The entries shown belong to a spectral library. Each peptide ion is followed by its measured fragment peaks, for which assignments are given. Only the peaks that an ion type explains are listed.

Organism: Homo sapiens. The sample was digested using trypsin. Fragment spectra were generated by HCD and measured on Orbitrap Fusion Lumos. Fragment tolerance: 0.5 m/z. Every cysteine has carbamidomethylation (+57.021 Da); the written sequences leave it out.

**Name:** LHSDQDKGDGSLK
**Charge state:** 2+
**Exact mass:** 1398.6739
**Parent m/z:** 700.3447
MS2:
1150.48, 62 = y11 isotope
1149.53, 100 = y11
1062.54, 20 = y10
704.41, 23 = y7
696.28, 13 = b6
691.58, 87 = precursor-H2O++
643.99, 96 = y12++
453.26, 21 = b4
441.27, 41 = b8++
404.26, 12 = y4
338.28, 12 = b3
251.12, 93 = b2
223.15, 25 = a2
147.09, 24 = y1
Probability correct: 99%